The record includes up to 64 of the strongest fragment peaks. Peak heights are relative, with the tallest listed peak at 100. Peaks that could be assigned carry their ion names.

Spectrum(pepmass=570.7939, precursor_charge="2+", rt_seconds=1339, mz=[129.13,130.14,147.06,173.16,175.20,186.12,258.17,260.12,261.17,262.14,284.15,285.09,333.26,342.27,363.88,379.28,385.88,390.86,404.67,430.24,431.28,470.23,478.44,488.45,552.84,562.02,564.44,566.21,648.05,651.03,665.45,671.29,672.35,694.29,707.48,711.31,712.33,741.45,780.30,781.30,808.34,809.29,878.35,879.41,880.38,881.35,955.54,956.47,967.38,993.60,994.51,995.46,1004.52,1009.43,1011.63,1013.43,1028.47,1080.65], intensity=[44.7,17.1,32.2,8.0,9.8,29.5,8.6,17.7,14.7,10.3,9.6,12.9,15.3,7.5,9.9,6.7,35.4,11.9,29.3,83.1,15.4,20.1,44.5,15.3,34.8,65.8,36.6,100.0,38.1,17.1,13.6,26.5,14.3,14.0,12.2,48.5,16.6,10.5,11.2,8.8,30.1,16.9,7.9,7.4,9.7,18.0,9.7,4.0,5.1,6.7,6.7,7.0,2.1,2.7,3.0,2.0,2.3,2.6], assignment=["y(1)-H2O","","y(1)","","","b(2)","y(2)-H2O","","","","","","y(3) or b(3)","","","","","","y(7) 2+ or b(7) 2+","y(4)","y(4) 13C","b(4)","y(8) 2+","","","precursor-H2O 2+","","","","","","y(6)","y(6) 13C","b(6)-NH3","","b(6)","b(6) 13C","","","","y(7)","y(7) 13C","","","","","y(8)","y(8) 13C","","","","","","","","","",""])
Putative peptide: ANFHQIPGEK (confidence 0.99)
Modifications: none
Monoisotopic mass: 1139.5724 Da
Precursor error: +0.8 ppm
Intensity explained: 51%
Backbone bonds with an ion: 5 of 9
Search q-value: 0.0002
Protein: Kinase non-catalytic C-lobe domain-containing protein 1 (Kndc1, Q0KK55)
Protein's organism: Mus musculus
Order not shown by the fragments: A1-N2, Q5-I6, P7-E9

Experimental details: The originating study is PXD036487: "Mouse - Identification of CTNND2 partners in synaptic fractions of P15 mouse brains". The sample material stems from Mus musculus. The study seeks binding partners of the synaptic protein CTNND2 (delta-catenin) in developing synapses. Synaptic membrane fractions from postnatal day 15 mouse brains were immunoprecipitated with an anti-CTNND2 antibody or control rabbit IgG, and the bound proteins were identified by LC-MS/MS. Sample details: strain: Swiss; material: brain synaptic membrane fraction; time: postnatal day 15. Digestion: trypsin. Fragmentation: HCD; instrument: Orbitrap Fusion. The fragment scans are low resolution (about ±0.5 m/z).